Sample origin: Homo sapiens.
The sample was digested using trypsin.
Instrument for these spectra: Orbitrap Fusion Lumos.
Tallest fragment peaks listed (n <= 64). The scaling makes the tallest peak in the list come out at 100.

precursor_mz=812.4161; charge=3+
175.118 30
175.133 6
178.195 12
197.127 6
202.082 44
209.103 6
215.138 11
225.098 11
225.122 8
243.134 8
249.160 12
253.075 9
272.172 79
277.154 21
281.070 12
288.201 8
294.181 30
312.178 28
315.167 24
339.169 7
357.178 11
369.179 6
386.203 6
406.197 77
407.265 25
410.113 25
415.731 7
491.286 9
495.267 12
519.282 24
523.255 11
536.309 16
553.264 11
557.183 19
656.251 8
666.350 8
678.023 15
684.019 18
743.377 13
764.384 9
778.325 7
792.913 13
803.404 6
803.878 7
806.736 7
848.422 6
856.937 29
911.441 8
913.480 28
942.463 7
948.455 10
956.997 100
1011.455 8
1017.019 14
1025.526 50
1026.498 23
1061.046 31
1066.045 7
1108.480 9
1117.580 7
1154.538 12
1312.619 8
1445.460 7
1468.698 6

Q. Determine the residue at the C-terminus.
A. R (arginine).

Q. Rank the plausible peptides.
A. SNLAHSLQVAQQQAEELRQER, 0.99

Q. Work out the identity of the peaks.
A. 175.118 -> y1, 202.082 -> b2, 209.103 -> int(AH), 215.138 -> int(EL-CO), 225.098 -> int(HS), 225.122 -> int(EL-H2O), 243.134 -> int(EL), 315.167 -> b3, 369.179 -> b4-NH3, 386.203 -> b4, 415.731 -> y6^2+, 743.377 -> y12^2+, 792.913 -> y13^2+, 803.404 -> b15^2+, 806.736 -> prec-NH3^3+, 848.422 -> y14-NH3^2+, 856.937 -> y14^2+, 913.480 -> y15^2+, 942.463 -> y7-NH3, 956.997 -> y16^2+, 1017.019 -> y17-NH3^2+, 1025.526 -> y17^2+, 1061.046 -> y18^2+, 1117.580 -> y19^2+